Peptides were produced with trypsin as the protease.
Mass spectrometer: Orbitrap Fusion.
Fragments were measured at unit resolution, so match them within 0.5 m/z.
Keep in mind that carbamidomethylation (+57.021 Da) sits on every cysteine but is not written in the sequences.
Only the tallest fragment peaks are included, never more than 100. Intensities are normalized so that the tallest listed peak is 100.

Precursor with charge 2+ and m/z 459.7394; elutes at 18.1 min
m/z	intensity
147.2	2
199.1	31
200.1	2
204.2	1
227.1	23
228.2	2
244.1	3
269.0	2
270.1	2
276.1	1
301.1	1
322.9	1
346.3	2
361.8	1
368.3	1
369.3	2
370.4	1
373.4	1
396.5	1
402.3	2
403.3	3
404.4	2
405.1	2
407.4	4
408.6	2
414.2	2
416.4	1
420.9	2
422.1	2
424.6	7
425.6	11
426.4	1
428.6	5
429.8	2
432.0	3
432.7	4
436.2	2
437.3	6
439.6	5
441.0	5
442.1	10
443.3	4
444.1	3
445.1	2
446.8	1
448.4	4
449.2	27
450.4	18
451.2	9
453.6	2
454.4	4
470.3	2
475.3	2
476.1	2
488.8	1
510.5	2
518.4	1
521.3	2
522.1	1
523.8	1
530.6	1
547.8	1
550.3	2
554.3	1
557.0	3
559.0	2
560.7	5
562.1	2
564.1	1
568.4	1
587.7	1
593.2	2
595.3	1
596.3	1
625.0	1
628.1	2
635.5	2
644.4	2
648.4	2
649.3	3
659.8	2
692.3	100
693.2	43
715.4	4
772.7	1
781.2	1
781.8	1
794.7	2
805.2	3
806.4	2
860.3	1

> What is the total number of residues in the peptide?
9 residues in total.

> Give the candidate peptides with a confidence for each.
{"LIGCEAAGK": "99%"}

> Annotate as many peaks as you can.
199.1	a(2)
227.1	b(2)
346.3	y(4)
475.3	y(5)
644.4	b(6)
692.3	y(7)
693.2	y(7) iso1
715.4	b(7)

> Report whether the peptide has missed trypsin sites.
No missed sites.

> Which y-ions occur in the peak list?
y4, y5 and y7.